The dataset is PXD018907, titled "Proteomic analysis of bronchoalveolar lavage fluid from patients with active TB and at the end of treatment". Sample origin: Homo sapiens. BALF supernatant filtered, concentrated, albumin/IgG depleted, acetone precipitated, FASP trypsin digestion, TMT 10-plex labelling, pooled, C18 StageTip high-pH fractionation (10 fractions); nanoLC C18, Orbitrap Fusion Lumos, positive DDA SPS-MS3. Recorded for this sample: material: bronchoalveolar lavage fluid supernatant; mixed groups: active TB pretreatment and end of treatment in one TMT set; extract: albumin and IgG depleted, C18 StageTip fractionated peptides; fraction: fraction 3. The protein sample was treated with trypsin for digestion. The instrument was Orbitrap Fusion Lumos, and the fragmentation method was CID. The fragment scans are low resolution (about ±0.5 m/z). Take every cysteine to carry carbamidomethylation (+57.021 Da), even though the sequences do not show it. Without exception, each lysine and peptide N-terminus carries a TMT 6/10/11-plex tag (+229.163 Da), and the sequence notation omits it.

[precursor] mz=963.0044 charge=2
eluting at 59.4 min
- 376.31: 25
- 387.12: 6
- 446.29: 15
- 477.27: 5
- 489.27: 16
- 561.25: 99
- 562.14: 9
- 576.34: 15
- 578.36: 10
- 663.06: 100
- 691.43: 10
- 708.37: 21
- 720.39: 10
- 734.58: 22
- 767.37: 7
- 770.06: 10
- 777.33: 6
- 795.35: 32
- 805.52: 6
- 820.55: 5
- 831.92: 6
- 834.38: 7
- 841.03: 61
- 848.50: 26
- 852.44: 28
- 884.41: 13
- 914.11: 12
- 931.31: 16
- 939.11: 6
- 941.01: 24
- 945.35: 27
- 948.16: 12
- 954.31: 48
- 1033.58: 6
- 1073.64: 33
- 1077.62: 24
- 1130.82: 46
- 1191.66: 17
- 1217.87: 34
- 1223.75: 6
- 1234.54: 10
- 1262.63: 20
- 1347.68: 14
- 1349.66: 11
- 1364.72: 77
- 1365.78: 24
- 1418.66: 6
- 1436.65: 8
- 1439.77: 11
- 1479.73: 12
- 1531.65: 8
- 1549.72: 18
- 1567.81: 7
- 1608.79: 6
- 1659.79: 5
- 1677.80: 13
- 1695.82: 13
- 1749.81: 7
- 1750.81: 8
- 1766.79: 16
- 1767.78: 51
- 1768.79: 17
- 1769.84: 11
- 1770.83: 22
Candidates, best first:
1. SEDFSGPQNASSLK | secure, 99%
Modified residues: only the fixed ones | Calculated monoisotopic mass: 1923.9944 Da | Matched intensity: 58% | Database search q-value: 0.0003 | From protein: Calpastatin (CAST, P20810) | Species: Homo sapiens | Measured neutral mass: 1923.994 Da | Specificity: one end was not made by the enzyme | Order not fixed by the main ion series: P7-Q8
Marked peaks: b3 (561.25), y11 (1364.72), precursor-H2O^2 (954.31), y9 (1130.82), y10 (1217.87), y8 (1073.64), b5 (795.35), b6 (852.44), y6 (848.50), y1 (376.31), y11+i (1365.78), b8 (1077.62), y5 (734.58), b4 (708.37), b10 (1262.63), b13 (1549.72), b9 (1191.66), y2 or y7^2 (489.27), y3 (576.34), b2 (446.29), y11-NH3 (1347.68), y12 (1479.73), b11 (1349.66), b3+i (562.14), b13-H2O (1531.65), b12 (1436.65), a5 (767.37), b6-H2O (834.38), y13 (1608.79), b5-H2O (777.33), b12-H2O (1418.66)